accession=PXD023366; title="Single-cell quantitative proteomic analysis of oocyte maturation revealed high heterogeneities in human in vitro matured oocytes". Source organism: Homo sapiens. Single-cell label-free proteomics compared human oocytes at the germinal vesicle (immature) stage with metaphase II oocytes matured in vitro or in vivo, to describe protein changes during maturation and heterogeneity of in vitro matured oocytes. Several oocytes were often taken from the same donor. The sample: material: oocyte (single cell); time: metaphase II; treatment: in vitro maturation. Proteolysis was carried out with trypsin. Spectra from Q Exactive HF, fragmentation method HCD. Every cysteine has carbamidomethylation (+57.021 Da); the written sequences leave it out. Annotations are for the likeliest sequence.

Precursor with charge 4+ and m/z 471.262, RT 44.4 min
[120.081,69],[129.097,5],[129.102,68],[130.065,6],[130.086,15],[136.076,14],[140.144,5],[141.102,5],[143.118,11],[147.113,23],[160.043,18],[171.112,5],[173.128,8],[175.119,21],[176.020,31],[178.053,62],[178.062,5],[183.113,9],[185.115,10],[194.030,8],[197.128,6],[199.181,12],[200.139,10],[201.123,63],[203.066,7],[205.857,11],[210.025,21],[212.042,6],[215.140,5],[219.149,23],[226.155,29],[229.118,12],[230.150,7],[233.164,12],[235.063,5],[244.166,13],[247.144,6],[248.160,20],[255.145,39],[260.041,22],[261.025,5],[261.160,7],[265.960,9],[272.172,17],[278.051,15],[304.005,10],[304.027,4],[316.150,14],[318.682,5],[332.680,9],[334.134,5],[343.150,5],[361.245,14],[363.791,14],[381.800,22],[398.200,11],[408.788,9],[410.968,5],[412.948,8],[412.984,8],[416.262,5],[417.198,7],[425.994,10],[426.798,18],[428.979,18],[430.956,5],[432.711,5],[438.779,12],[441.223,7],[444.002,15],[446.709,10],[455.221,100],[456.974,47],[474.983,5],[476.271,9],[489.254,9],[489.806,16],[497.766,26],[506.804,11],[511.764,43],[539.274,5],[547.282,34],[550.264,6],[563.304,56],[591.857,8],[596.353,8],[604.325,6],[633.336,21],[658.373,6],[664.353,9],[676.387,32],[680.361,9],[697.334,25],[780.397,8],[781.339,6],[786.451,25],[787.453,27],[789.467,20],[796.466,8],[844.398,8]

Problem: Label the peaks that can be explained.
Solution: 129.102: y1-H2O; 130.086: y1-NH3; 147.113: y1; 230.150: y2-H2O; 248.160: y2; 255.145: b6-H2O²⁺; 272.172: a3; 316.150: int LSD; 332.680: b7²⁺; 361.245: y3; 398.200: b8²⁺; 417.198: int SDLT; 446.709: b9-NH3²⁺; 455.221: b9²⁺; 476.271: y4; 511.764: b10²⁺; 547.282: b11²⁺; 563.304: y5; 658.373: y6-H2O; 664.353: b7; 676.387: y6; 789.467: y7

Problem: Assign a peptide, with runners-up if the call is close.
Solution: KNGGLGHMNIALLSDLTK (confident, 99%)

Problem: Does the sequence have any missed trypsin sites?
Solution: Missed cleavages: 1; C-terminal to K1.

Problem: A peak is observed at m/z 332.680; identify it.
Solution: m/z 332.680 is assigned as b7²⁺, that is, the first 7 residues (KNGGLGH), charge 2+.

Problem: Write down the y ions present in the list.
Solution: y1, y2, y3, y4, y5, y6 and y7.